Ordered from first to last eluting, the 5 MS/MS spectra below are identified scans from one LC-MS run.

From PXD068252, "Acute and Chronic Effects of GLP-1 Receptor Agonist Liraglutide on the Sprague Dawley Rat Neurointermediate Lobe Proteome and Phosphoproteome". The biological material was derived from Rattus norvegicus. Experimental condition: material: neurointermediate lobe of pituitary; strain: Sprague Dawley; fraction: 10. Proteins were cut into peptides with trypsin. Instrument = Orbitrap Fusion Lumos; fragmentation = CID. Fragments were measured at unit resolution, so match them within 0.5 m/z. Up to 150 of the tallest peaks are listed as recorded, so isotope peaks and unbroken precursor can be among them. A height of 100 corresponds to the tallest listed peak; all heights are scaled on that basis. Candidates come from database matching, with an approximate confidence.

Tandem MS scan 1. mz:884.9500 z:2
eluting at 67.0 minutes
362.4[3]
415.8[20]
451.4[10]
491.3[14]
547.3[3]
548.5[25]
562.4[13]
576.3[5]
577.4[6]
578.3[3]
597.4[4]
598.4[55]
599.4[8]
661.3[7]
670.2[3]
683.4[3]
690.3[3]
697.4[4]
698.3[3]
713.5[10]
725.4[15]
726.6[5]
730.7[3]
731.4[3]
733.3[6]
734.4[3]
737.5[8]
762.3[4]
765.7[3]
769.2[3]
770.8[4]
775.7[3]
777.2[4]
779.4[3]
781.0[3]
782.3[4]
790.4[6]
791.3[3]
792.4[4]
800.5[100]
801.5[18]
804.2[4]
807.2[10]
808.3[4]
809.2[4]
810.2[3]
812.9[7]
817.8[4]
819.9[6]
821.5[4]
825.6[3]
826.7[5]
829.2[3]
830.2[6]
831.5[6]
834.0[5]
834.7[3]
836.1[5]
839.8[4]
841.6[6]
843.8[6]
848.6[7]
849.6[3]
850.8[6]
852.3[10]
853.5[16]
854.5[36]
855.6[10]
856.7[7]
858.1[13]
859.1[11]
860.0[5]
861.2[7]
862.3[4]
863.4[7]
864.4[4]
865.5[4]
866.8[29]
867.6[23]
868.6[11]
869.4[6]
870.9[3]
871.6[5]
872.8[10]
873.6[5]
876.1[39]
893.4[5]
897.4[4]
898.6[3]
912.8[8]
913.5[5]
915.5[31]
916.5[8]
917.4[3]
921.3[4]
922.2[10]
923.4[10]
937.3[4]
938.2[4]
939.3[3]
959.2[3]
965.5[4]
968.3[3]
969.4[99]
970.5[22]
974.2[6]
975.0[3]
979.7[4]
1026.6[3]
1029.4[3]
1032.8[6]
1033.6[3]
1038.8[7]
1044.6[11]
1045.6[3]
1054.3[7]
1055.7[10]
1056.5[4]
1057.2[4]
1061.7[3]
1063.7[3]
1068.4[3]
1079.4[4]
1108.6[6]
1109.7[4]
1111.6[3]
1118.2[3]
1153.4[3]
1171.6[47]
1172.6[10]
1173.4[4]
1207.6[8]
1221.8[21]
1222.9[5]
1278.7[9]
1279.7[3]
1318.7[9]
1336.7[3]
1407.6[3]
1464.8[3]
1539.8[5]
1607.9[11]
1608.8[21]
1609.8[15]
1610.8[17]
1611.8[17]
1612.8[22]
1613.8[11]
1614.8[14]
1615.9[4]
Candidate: [+304.2071]-GEAYEN[+0.9840]SDFK[+304.2071] (confidence 0.99)
Modifications: a TMTpro tag on the N-terminus, deamidation on N6 and a TMTpro tag on K10
Elemental formula: C66[13C]14H119N13[15N]4O27
Protein match: G-protein coupled receptor-associated sorting protein 1 (Gprasp1, Q920R4)
Order taken from the database: none
Assignments:
y4: 800.5
b6: 969.4
y2: 598.4
b8: 1171.6
parent-H2O++: 876.1
b5: 854.5
y5: 915.5
b6 13C: 970.5
y4 13C: 801.5
b4: 725.4
b2: 491.3
b3: 562.4
y6: 1044.6
b8 13C: 1172.6
b5 13C: 855.6
y3: 713.5
y1: 451.4
b9: 1318.7
y8: 1278.7
y2 13C: 599.4
y5 13C: 916.5
y7: 1207.6
b4 13C: 726.6
a4: 697.4
y9: 1407.6
y8 13C: 1279.7
y6 13C: 1045.6
b1: 362.4
y6-H2O: 1026.6

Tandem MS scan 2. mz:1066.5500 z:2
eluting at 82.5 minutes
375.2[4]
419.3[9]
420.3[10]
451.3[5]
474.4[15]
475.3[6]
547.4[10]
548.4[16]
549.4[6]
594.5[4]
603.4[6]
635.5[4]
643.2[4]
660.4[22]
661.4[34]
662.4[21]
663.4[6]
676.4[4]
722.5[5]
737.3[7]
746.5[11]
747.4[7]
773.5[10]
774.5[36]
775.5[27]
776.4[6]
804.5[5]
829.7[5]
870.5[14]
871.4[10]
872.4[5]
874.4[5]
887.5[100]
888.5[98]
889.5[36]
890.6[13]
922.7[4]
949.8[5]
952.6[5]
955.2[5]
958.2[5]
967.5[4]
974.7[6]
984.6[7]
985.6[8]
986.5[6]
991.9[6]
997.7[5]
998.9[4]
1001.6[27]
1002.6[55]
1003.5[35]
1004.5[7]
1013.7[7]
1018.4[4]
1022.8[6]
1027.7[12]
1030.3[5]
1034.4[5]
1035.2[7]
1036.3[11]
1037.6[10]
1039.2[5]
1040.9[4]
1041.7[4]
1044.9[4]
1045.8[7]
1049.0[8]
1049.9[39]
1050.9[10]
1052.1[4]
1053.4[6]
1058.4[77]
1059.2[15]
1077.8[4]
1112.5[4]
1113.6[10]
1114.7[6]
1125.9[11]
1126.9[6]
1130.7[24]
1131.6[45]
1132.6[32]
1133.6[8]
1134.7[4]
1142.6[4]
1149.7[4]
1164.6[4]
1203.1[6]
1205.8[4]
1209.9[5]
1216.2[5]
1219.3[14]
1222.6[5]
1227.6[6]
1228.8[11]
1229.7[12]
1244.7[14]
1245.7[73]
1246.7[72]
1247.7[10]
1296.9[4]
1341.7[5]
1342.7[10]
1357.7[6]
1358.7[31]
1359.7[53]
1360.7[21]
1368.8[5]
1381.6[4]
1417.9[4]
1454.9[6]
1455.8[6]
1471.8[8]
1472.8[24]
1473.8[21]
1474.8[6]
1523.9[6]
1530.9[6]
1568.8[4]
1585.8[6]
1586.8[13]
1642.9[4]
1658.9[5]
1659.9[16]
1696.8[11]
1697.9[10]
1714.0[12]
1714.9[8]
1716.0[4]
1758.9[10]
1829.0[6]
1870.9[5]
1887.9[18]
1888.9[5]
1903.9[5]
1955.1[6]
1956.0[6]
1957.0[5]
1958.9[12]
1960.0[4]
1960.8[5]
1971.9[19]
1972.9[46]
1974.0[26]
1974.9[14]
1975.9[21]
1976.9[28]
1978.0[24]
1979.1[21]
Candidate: [+304.2071]-NQNINLEN[+0.9840]NLGEVEAR (confidence 0.98)
Modifications: a TMTpro tag on the N-terminus and deamidation on N8
Elemental formula: C82[13C]7H147N25[15N]2O33
Protein match: Keratin, type I cytoskeletal 18 (Krt18, Q5BJY9)
Order taken from the database: E14-R16
Assignments:
y8: 887.5
parent-NH3++: 1058.4
b8: 1245.7
y9: 1002.6
b9: 1359.7
y10: 1131.6
b4: 774.5
y9 13C: 1003.5
b3: 661.4
y10 13C: 1132.6
y12: 1358.7
b6: 1001.6
b10: 1472.8
b7: 1130.7
y6: 660.4
b10 13C: 1473.8
b9 13C: 1360.7
y4: 474.4
b5-H2O or y8-NH3: 870.5
y11: 1244.7
y15: 1714.0
b8-NH3: 1228.8
a4: 746.5
y15-NH3: 1696.8
b9-NH3: 1342.7
y7: 773.5
b7-NH3: 1113.6
y15-NH3 13C: 1697.9
b2: 547.4
b1: 419.3
y15 13C: 1714.9
y13: 1471.8
y9-NH3: 985.6
y14: 1585.8
b10-NH3: 1455.8
y4 13C: 475.3
y9-NH3 13C: 986.5
y5: 603.4
b12: 1658.9
y14-NH3: 1568.8
y3: 375.2

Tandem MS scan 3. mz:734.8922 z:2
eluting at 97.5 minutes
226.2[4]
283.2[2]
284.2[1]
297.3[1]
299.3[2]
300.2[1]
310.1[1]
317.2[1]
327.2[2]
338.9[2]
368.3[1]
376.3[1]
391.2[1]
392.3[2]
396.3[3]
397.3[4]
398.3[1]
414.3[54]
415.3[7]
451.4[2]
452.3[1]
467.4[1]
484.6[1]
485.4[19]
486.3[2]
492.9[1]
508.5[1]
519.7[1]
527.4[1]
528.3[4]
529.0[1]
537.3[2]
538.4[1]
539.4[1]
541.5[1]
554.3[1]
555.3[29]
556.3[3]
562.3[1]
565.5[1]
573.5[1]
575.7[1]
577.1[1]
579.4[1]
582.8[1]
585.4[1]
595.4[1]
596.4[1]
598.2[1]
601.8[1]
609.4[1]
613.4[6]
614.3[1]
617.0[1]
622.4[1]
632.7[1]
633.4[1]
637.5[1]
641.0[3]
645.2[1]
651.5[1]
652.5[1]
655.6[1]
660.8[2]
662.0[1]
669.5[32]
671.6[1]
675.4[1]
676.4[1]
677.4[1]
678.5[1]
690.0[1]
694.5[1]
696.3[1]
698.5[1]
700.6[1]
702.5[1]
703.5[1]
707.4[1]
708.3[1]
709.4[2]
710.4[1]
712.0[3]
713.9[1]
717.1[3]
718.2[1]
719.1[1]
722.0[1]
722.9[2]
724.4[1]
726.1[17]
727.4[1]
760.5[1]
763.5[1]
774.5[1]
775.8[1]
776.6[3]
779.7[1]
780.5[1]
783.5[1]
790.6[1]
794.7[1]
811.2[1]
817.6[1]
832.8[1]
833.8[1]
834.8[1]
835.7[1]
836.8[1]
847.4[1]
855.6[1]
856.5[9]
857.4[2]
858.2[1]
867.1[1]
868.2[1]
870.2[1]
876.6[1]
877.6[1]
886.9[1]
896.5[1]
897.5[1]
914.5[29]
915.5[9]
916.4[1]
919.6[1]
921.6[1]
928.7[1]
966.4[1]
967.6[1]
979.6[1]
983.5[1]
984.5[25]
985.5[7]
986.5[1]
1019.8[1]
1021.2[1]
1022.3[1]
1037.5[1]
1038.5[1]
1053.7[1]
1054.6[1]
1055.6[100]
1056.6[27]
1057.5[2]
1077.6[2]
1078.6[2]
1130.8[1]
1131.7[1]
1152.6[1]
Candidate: [+304.2071]-SYPGFQAPQGL (confidence 0.99)
Modifications: a TMTpro tag on the N-terminus
Elemental formula: C62[13C]7H102N14[15N]2O19
Protein match: Secretogranin-1 (Chgb, O35314)
Order taken from the database: P3-F5, P8-L11
Assignments:
b7: 1055.6
y4: 414.3
y9: 914.5
b2: 555.3
b7 13C: 1056.6
b6: 984.5
y5: 485.4
parent-H2O++: 726.1
b5: 856.5
y9 13C: 915.5
y4 13C: 415.3
b6 13C: 985.5
y6: 613.4
y4-NH3: 397.3
b2 13C: 556.3
y4-H2O: 396.3
b1: 392.3
y10: 1077.6
y5 13C: 486.3
b5 13C: 857.4
y10 13C: 1078.6
y6 13C: 614.3
y4-NH3 13C: 398.3

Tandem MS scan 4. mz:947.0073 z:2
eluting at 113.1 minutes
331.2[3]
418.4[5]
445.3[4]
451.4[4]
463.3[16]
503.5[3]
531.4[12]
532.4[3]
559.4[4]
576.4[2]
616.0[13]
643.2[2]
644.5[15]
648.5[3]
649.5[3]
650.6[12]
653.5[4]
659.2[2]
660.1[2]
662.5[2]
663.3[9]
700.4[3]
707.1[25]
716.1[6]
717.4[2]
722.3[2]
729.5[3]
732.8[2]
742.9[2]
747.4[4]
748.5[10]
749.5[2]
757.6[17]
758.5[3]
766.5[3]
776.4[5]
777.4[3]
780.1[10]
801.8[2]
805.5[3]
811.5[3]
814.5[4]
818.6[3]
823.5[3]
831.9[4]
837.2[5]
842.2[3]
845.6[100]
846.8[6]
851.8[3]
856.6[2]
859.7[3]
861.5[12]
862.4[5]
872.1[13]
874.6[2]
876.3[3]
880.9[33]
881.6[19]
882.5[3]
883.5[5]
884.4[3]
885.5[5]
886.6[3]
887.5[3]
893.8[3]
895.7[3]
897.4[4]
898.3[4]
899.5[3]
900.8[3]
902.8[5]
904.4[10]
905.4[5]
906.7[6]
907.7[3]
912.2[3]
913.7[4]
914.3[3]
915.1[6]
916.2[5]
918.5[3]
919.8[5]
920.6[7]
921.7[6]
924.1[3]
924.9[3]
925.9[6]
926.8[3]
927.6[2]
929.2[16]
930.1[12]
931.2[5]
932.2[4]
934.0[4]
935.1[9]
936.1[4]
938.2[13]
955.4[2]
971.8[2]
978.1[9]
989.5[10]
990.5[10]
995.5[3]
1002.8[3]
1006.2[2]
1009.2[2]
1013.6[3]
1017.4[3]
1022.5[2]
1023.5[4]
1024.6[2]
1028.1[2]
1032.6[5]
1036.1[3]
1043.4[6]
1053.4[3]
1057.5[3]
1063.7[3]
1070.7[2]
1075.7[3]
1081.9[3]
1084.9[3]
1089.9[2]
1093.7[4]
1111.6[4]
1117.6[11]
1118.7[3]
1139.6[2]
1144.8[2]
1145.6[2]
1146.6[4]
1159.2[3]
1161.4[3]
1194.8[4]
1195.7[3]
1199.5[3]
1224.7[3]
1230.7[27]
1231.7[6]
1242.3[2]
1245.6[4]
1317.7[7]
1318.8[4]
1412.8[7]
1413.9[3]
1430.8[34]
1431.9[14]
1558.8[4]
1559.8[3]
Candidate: [+304.2071]-QTDVLQQLSIQMAN (confidence 0.99)
Modifications: a TMTpro tag on the N-terminus
Elemental formula: C74[13C]7H138N20[15N]2O27S
Order taken from the database: Q1-D3, M12-N14
Assignments:
b10: 1430.8
b8: 1230.7
y4: 463.3
b10 13C: 1431.9
parent-H2O++: 938.2
b5: 861.5
b7: 1117.6
b6: 989.5
b4: 748.5
y8: 904.4
y6: 663.3
b10-H2O: 1412.8
b9: 1317.7
b8 13C: 1231.7
y9: 1032.6
y8 13C: 905.4
y7: 776.4
b5 13C: 862.4
b11: 1558.8
b9 13C: 1318.8
b3: 649.5
y7 13C: 777.4
b7 13C: 1118.7
b11 13C: 1559.8
b4 13C: 749.5

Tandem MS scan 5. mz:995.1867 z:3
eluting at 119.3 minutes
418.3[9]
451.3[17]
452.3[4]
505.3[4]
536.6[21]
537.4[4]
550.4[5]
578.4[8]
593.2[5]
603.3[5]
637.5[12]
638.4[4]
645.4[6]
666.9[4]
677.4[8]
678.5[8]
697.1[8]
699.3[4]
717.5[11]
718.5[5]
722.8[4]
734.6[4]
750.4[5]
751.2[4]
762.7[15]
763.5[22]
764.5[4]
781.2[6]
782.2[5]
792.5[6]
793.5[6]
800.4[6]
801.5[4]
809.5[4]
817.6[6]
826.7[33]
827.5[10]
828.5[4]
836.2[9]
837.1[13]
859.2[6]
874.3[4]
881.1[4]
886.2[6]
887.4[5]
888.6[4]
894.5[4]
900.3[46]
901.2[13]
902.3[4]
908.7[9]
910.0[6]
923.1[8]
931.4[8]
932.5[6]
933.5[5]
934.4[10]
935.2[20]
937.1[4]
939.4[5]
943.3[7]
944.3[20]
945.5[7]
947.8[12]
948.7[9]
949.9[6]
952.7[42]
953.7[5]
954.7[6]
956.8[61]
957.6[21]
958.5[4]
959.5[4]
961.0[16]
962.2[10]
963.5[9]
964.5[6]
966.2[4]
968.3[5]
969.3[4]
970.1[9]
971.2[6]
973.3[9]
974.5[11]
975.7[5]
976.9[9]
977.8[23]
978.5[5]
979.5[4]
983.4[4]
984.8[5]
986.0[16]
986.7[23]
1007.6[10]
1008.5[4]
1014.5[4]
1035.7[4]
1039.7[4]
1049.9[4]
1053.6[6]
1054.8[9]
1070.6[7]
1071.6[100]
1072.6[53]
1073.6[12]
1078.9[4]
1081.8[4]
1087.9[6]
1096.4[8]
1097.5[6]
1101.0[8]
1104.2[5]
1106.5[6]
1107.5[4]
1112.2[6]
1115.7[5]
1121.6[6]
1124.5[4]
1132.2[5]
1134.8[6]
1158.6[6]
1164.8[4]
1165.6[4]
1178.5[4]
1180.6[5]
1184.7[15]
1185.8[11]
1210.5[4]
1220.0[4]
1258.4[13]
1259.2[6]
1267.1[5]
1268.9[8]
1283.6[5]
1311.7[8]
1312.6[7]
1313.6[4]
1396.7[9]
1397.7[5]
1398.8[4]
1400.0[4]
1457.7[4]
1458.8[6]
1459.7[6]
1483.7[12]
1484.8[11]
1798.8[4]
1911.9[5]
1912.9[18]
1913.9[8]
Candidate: [+304.2071]-IFLDDVNDC[+57.0215]SPAFIPSSYSVK[+304.2071] as its M+1 isotope (confidence 0.90); alternatively [+304.2071]-IFLDDVN[+0.9840]DC[+57.0215]SPAFIPSSYSVK[+304.2071] (confidence 0.05)
Either deamidation, or the instrument picked a heavier isotope.
Modifications: a TMTpro tag on the N-terminus, carbamidomethylation on C9 and a TMTpro tag on K21
Elemental formula: C123[13C]14H210N26[15N]4O41S
Protein match: Protocadherin Fat 3 (Fat3, Q8R508)
Order taken from the database: F2-V6, D8-C9, P11-A12
Assignments for the leading candidate:
y7: 1071.6
b14++: 956.8
y7 13C: 1072.6
b13++: 900.3
b12++: 826.7
y7++: 536.6
y1: 451.3
y8: 1184.7
y3: 637.5
b10: 1483.7
b10 13C: 1484.8
y8 13C: 1185.8
y6: 974.5
b6: 1007.6
b9: 1396.7
b1: 418.3
y14++: 931.4
y7-H2O: 1053.6
y4: 800.4
b7: 1121.6
b14: 1911.9
b9 13C: 1397.7
y6 13C: 975.7
y2: 550.4
y11++: 750.4
y1 13C: 452.3
y3 13C: 638.4
b13: 1798.8
b6 13C: 1008.5
y4 13C: 801.5